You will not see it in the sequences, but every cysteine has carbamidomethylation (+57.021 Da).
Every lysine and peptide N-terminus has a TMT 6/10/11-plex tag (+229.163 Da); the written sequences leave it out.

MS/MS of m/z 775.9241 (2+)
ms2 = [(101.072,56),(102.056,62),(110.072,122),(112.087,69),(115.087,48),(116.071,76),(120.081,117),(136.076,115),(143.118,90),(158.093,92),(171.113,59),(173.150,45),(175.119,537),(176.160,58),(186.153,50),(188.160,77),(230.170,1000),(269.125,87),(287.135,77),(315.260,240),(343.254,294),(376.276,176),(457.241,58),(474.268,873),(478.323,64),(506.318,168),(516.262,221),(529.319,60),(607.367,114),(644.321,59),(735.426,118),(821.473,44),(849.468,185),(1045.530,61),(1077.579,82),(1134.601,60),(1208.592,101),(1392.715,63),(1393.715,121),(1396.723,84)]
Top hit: LYTQNIDGLER - very strong
Bond coverage: 8 of 10 | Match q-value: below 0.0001 | Protein match: NAD-dependent protein deacetylase sirtuin-3 (Sirt3, Q8R104) | Observed mass: 1549.834 Da | Order taken from the database: I6-D7, L9-E10
Ion assignments:
| m/z | ion |
|---|---|
| 175.119 | y1 |
| 474.268 | y4 |
| 1045.530 | y9 |
| 1208.592 | y10 |
| 343.254 | b1 |
| 506.318 | b2 |
| 607.367 | b3 |
| 735.426 | b4 |
| 849.468 | b5 |
| 1077.579 | b7 |
| 1134.601 | b8 |
| 158.093 | y1-NH3 |
| 287.135 | y2-NH3 |
| 457.241 | y4-NH3 |
| 315.260 | a1 |
| 478.323 | a2 |
| 821.473 | a5 |
| 143.118 | int GL-CO |
| 171.113 | int GL |
| 101.072 | immonium Q |
| 102.056 | immonium E |
| 112.087 | immonium R-NH3 |
| 136.076 | immonium Y |
| 230.170 | cleaved tag |

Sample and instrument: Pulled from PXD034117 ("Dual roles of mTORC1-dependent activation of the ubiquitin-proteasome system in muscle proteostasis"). Sampled organism(s): Mus musculus. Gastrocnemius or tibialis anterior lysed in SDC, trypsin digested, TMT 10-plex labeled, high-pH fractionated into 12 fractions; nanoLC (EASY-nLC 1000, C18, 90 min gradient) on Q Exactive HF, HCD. Recorded for this sample: material: skeletal muscle. Cleaved with trypsin. Spectrometer: Q Exactive HF.